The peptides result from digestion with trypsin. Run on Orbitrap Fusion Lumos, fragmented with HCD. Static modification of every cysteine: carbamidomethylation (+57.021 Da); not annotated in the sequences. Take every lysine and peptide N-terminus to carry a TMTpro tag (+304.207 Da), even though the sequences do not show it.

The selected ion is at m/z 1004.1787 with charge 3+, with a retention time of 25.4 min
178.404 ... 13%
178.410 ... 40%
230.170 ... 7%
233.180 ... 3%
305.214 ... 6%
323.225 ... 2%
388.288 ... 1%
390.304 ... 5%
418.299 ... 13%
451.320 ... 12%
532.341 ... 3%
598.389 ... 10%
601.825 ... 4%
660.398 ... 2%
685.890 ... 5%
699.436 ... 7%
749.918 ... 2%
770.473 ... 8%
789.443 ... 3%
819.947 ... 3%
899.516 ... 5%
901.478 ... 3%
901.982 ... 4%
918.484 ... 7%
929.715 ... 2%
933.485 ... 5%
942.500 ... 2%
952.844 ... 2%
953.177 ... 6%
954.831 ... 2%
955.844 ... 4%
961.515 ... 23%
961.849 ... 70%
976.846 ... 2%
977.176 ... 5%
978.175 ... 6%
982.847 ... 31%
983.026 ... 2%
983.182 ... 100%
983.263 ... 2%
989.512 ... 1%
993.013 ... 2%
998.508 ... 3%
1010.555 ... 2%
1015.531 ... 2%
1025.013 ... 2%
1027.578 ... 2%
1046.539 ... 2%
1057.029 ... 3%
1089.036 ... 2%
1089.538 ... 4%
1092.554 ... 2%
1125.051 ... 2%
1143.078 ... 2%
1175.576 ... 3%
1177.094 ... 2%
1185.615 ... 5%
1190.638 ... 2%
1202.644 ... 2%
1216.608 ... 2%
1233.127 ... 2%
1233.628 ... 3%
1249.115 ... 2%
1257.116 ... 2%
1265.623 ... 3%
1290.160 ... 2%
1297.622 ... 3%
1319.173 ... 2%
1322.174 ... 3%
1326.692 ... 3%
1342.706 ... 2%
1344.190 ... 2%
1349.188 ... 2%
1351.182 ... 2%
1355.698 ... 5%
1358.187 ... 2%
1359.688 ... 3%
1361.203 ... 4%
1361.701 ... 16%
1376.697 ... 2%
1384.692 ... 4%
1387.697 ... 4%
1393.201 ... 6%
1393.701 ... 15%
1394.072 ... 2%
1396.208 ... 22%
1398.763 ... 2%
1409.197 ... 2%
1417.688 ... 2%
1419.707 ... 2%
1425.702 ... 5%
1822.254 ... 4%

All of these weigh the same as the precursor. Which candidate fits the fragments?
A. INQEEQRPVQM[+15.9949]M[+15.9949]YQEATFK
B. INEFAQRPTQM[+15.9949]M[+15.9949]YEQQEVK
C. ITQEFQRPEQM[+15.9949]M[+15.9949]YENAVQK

Candidate A: INQEEQRPVQM[+15.9949]M[+15.9949]YQEATFK. Tally of matched b and y ions: 16 for A, 4 for B and 2 for C.

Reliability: 99%
Peak assignments: 983.182: precursor-CH4SO 3+ M+1; 982.847: precursor-CH4SO 3+; 418.299: b1; 451.320: y1; 598.389: y2; 770.473: y4; 918.484: b5; 699.436: y3; 305.214: tag ion; 899.516: y5; 390.304: a1; 1185.615: b7-NH3; 601.825: b7 2+; 789.443: b4; 532.341: b2; 998.508: precursor-NH3 3+; 1027.578: y6; 1190.638: y7; 660.398: b3; 1202.644: b7; 1398.763: b9; 1046.539: b6; 1010.555: y6-NH3